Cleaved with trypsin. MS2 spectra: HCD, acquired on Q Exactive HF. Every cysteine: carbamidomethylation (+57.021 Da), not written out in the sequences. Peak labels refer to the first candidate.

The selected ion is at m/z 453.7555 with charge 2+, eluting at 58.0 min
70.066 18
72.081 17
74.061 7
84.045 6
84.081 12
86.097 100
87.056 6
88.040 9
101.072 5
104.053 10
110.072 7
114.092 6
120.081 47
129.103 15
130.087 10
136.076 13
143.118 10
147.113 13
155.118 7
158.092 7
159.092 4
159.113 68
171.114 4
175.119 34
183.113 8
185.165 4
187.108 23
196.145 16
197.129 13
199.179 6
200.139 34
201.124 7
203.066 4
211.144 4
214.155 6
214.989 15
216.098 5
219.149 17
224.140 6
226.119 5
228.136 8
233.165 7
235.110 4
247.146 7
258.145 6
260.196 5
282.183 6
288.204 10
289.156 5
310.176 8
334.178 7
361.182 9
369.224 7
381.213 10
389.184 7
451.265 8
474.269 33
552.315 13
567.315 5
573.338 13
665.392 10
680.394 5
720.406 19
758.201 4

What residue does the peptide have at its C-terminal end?
R, arginine.

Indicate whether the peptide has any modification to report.
Modifications to report: none.

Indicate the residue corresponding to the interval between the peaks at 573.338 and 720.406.
The gap equals 147.068 and corresponds to phenylalanine (F), which has a residue mass of 147.068.

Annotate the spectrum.
72.08 → V immonium
84.05 → E-H2O immonium
86.10 → L/I immonium
120.08 → F immonium
143.12 → LG-CO internal
158.09 → y1-NH3+
159.11 → a2+
171.11 → LG internal
175.12 → y1+
187.11 → b2+
219.15 → VF-CO internal
247.15 → VF internal
334.18 → b3+
361.18 → y3+
474.27 → y4+
573.34 → y5+
720.41 → y6+

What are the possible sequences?
#1 SVFVLGER, probability 98%

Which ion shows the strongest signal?
Peak m/z 86.097 -> L/I immonium: the immonium ion of leucine or isoleucine.

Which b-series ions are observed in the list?
b2 and b3.